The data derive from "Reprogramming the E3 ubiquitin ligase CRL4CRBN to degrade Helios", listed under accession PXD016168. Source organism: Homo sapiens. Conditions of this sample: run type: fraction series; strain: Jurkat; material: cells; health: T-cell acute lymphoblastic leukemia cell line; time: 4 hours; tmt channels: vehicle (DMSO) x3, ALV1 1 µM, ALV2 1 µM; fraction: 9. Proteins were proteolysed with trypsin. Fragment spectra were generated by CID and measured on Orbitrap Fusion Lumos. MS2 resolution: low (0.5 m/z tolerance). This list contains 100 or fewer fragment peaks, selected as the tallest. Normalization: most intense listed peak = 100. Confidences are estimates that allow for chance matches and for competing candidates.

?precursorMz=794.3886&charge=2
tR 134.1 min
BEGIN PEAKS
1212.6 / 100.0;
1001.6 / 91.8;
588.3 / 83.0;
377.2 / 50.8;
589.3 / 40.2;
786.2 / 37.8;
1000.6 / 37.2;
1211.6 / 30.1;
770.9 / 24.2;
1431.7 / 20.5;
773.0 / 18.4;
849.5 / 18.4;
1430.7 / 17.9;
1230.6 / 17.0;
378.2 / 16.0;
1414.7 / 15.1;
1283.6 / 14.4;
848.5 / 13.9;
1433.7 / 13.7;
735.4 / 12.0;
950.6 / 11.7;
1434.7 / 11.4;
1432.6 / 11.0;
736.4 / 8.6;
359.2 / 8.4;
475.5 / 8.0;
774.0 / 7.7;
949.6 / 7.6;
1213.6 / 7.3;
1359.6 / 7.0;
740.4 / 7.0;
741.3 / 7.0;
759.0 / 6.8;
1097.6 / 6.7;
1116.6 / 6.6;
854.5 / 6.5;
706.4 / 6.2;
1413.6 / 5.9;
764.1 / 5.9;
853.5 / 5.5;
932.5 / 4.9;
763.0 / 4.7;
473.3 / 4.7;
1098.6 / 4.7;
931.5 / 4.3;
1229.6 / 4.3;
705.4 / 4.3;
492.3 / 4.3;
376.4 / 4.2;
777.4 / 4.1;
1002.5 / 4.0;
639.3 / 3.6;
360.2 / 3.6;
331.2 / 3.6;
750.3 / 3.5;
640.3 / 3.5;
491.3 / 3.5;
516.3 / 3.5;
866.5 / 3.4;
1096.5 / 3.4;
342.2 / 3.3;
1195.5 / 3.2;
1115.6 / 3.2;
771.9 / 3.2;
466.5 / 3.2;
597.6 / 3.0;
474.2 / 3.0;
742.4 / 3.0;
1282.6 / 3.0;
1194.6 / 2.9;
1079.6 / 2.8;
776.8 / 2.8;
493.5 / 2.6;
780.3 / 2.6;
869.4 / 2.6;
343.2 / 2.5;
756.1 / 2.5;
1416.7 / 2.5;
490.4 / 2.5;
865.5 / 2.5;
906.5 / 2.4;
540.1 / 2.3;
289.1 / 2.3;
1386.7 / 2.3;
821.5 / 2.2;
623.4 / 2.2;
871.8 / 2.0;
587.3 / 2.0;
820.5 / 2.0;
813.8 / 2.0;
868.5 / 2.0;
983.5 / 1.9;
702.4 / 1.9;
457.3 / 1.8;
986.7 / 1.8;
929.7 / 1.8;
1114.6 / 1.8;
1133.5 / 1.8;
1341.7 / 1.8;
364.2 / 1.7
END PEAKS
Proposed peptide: [+229.1629]-ENDFLTFDAMR (99%)
Formula: C67[13C]4H107N16[15N]O22S | Calculated mass: 1586.7602 Da | Precursor error: +1.6 ppm | Share of listed intensity explained: 37% | Bonds covered: 10 of 10 | From protein: General transcription and DNA repair factor IIH helicase subunit XPD (ERCC2, P18074) | Residues: 648-658 | Measured neutral mass: 1586.763 Da
Marked peaks: 377.2: y3+ +AMR; 492.3: y4+ +D; 639.3: y5+ +F; 740.4: y6+ +T; 853.5: y7+ +L; 1000.6: y8+ +F; 1115.6: y9+ +D; 1229.6: y10+ +N; 359.2: b1+ +[+229.1629]-E; 473.3: b2+ +N; 588.3: b3+ +D; 735.4: b4+ +F; 848.5: b5+ +L; 949.6: b6+ +T; 1096.5: b7+ +F; 1211.6: b8+ +D; 1282.6: b9+ +A; 1413.6: b10+ +M; 289.1: y2-NH3+; 983.5: y8-NH3+; 1097.6: y9-H2O+; 931.5: b6-H2O+; 932.5: b6-NH3+; 1079.6: b7-NH3+; 1194.6: b8-NH3+; 331.2: a1+; 820.5: a5+; 378.2: y3+ isotope; 589.3: b3+ isotope